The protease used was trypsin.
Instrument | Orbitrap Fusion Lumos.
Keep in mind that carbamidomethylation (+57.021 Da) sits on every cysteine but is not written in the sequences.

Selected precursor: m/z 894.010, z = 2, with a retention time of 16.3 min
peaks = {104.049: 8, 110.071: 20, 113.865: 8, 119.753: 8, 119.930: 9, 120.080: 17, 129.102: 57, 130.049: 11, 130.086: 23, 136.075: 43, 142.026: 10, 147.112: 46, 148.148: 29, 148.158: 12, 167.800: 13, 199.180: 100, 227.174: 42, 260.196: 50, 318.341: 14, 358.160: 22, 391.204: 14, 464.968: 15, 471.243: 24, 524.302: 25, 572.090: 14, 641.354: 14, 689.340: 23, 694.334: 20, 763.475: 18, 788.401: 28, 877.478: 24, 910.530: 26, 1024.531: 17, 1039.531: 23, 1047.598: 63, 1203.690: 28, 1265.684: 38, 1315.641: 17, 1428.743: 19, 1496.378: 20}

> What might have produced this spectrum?
IIEDLGVHFLQYVLK, probability 99%

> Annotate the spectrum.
{"199.180": "a2", "1047.598": "y8", "129.102": "y1-H2O", "260.196": "y2", "147.112": "y1", "136.075": "Y immonium", "227.174": "b2", "1265.684": "b11", "1203.690": "y10", "910.530": "y7", "524.302": "y8^2", "877.478": "b8", "471.243": "b4", "130.086": "y1-NH3", "358.160": "int(IED)", "110.071": "H immonium", "1428.743": "b12", "763.475": "y6", "120.080": "F immonium", "1024.531": "b9", "641.354": "b6"}

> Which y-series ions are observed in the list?
y1, y2, y6, y7, y8 and y10.

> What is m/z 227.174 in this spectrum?
At m/z 227.174: b2, corresponding to the first 2 residues (II), charge 1+.